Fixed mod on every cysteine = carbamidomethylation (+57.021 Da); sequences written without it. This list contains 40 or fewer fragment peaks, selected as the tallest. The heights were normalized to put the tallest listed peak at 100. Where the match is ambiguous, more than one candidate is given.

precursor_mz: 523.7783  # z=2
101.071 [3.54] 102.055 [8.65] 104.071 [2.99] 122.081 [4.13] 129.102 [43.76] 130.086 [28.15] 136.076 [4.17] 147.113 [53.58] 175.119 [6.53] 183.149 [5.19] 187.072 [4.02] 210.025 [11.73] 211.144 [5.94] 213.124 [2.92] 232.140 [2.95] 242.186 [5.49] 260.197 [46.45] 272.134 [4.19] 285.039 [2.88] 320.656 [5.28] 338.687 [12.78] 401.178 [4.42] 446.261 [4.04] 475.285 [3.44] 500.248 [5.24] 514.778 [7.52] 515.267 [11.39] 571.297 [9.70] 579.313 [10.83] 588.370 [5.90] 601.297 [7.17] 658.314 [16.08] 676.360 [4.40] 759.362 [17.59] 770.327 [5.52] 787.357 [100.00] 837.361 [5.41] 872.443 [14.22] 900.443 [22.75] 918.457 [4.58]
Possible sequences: {"RDEVTGELK": "confident"}
Theoretical neutral mass: 1045.5404 Da | Precursor mass error: +1.6 ppm | Share of listed intensity explained: 78% | Bond coverage: 7 of 8 | Precursor neutral mass: 1045.542 Da
Fragment assignments: y1 147.113, y2 260.197, y4 446.261, b2 272.134, b3 401.178, b4 500.248, b5 601.297, b6 658.314, b7 787.357, b8 900.443, y1-H2O 129.102, y1-NH3 130.086, y2-H2O 242.186, y8-H2O 872.443, b6-H2O++ 320.656, b7-NH3 770.327, a7 759.362, precursor-NH3++ 515.267, int GE 187.072, E immonium 102.055

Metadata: Organism(s): Marchantia polymorpha. Recorded for this sample: run type: fraction series; material: thallus with rhizoids; pooled conditions: Tak-1, Tak-2, Mpfer-1, Mpmri-1; extract: strong cation exchange fractionation; fraction: SCX fraction 6. The protease used was trypsin. Note that the data were acquired on Q Exactive Plus with HCD fragmentation.